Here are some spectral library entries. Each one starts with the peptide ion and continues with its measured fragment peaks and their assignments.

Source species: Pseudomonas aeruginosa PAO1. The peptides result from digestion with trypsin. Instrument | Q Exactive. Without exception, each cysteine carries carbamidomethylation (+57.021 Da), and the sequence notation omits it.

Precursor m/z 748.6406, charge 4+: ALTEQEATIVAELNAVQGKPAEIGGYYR
[1339.6819, 18] "y12 M+1"
[1338.6846, 12] "y12"
[1210.6064, 25] "y11"
[1025.5033, 100] "y9"
[975.5530, 11]
[968.9974, 17] "y18++ M+1"
[968.4938, 13] "y18++"
[957.4861, 14] "b9"
[939.4736, 22] "b9-H2O"
[932.9805, 13] "y17++"
[922.4432, 6]
[868.4534, 13] "y16++"
[826.3860, 21] "b8-H2O"
[812.4197, 26] "y15++ M+1"
[811.9142, 19] "y15++"
[801.4412, 41]
[755.3662, 12]
[754.8919, 6] "y14++"
[730.4077, 13]
[728.3698, 17] "y6"
[719.3708, 16] "y13++"
[669.8386, 6] "y12++"
[659.3687, 6]
[615.2832, 37] "y5"
[606.3153, 10]
[560.3056, 6]
[513.2601, 10] "y9++"
[470.2393, 10]
[314.1796, 13] "internal QGK"
[299.1697, 6] "internal LNA"
[296.1686, 6]
[285.1540, 11] "internal NAV"
[228.1336, 18] "internal LN"
[215.1381, 6] "internal LT"
[201.0861, 15] "internal EA"
[186.0869, 11] "internal NA"
[185.1278, 20] "b2"
[175.1186, 12] "y1"
[171.1122, 11] "internal VA"
[157.1330, 34] "a2"
Estimated confidence: 99%